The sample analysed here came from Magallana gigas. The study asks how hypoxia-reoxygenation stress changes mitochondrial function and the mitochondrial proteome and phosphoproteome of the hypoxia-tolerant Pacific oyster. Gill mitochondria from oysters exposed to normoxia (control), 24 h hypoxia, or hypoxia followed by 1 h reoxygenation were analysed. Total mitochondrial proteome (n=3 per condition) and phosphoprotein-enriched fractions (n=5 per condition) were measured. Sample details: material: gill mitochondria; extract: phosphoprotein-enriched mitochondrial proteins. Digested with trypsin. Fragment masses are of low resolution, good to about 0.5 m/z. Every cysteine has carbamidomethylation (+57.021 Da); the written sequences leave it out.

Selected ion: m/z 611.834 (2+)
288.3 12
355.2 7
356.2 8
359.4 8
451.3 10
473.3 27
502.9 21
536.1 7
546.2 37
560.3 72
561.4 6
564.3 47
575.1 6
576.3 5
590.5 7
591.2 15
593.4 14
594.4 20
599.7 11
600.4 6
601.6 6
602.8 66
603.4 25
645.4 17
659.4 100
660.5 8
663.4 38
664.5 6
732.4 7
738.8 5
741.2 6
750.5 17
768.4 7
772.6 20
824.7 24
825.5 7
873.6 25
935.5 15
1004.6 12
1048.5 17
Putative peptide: AFMTLVSNALR (99%)
Formula: C54H91N15O15S
Intensity explained: 76%
Cleavages seen: 9 of 10
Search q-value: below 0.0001
Observed mass: 1221.653 Da
Assignments:
ion	m/z
y2	288.3
y3	359.4
b4	451.3
y4	473.3
y9++	502.9
b5-H2O	546.2
y5	560.3
y5 isotope	561.4
b5	564.3
precursor-H2O++	602.8
b6-H2O	645.4
y6	659.4
y6 isotope	660.5
b6	663.4
b6 isotope	664.5
b7-H2O	732.4
b7	750.5
y7	772.6
y8	873.6
b9	935.5
y9	1004.6
b10	1048.5